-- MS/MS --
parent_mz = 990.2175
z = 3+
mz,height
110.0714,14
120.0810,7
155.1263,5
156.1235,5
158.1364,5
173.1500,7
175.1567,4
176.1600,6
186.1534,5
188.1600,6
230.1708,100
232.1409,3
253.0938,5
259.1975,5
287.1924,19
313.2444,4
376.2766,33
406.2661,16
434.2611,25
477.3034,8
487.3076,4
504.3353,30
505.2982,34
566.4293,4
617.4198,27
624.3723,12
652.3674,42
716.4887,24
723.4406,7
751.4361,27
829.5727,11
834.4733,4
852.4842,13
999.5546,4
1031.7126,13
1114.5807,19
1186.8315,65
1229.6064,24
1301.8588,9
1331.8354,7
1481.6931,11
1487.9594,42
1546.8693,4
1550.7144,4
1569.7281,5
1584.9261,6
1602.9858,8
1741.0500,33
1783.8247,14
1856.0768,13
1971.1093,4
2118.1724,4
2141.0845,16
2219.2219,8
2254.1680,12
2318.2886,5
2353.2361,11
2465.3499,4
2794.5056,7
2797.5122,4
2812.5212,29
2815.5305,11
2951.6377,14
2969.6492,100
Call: [+229.1629]-GFAFVTFDDHDSVDK[+229.1629]IVIQK[+229.1629]
How sure: firm
PTMs: a TMT 6/10/11-plex tag on the N-terminus, a TMT 6/10/11-plex tag on K15 and a TMT 6/10/11-plex tag on K20 | Monoisotopic mass: 2967.6314 Da | Error: -0.3 ppm | Intensity explained: 63% | Bond coverage: 18 of 19
Marked peaks: 110.0714 -> H immonium; 120.0810 -> F immonium; 230.1708 -> intact tag; 253.0938 -> internal DH; 259.1975 -> a(1)+; 287.1924 -> b(1)+; 376.2766 -> y(1)+; 406.2661 -> a(2)+; 434.2611 -> b(2)+; 477.3034 -> a(3)+; 487.3076 -> y(2)-NH3+; 504.3353 -> y(2)+; 505.2982 -> b(3)+; 617.4198 -> y(3)+; 624.3723 -> a(4)+; 652.3674 -> b(4)+; 716.4887 -> y(4)+; 723.4406 -> a(5)+; 751.4361 -> b(5)+; 829.5727 -> y(5)+; 834.4733 -> b(6)-H2O+; 852.4842 -> b(6)+; 999.5546 -> b(7)+; 1114.5807 -> b(8)+; 1186.8315 -> y(6)+; 1229.6064 -> b(9)+; 1301.8588 -> y(7)+; 1481.6931 -> b(11)+; 1487.9594 -> y(9)+; 1550.7144 -> b(12)-H2O+; 1602.9858 -> y(10)+

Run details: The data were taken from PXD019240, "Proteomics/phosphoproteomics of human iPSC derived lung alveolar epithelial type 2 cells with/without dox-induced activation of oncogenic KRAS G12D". Organism of origin: Homo sapiens. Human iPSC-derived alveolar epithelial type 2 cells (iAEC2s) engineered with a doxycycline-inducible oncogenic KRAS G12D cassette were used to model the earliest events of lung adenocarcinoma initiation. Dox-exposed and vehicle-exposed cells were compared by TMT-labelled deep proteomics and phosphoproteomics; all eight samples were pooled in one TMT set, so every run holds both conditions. Recorded for this sample: strain: iPSC line with NKX2-1 GFP and SFTPC tdTomato reporters; material: iPSC-derived alveolar epithelial type 2 cells; genotype: doxycycline-inducible KRAS G12D in AAVS1; extract: whole proteome; tmt mix: doxycycline vs vehicle. The digestion used trypsin. Instrument for these spectra: Q Exactive HF-X. The software merged each recognised isotope cluster into one peak at charge 1.